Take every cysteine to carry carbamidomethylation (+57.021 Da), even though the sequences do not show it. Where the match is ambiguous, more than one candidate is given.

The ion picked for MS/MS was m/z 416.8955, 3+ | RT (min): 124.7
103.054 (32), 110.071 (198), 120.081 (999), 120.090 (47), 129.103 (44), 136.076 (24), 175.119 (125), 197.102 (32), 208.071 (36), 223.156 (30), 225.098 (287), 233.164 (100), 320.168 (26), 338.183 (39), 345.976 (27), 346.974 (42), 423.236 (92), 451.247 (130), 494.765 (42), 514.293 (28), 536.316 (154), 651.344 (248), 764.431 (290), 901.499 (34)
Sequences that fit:
* FLSHLDITFR - 99%
Formula: C59H89N15O15; Calculated monoisotopic mass: 1247.6663 Da; Error: -1.3 ppm; Backbone bonds with an ion: 7 of 9; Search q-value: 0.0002; Observed mass: 1247.665 Da
Fragment ions: 110.071: immonium H; 120.081: immonium F; 175.119: y1; 197.102: internal SH-28; 225.098: internal SH; 233.164: a2; 338.183: internal LSH; 423.236: y3; 451.247: y7^2; 494.765: y8^2; 536.316: y4; 651.344: y5; 764.431: y6; 901.499: y7

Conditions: Protease used: trypsin. Spectra were acquired on Q Exactive.